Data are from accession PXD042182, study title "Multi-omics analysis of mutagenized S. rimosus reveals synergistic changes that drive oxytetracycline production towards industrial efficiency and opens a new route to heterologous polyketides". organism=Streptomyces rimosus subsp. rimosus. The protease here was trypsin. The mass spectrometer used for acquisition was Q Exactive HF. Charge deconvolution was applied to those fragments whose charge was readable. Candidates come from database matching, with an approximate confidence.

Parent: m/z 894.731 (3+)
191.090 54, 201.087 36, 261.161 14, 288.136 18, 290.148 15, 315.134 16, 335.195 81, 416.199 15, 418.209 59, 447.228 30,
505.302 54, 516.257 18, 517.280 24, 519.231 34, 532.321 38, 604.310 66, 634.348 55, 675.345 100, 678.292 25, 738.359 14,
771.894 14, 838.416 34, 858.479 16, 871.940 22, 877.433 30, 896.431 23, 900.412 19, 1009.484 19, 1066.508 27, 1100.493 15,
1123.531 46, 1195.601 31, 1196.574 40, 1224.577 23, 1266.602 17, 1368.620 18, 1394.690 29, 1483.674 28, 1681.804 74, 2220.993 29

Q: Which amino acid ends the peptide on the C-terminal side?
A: It is arginine (R).

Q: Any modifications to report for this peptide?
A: No, none.

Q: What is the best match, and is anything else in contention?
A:
1. AEGGFGSTGGHAAVDGSTGGNGYASVGADR (prob. 99%)

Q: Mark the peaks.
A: y2 = 290.148, y4 = 418.209, y5 = 517.280, y6 = 604.310, y7 = 675.345, y8 = 838.416, y10 = 1009.484, y11 = 1066.508, y12 = 1123.531, y13 = 1224.577, y15 = 1368.620, y16 = 1483.674, y25 = 2220.993, b2 = 201.087, b4 = 315.134, b6 = 519.231, b13 = 1100.493, y9-H2O = 877.433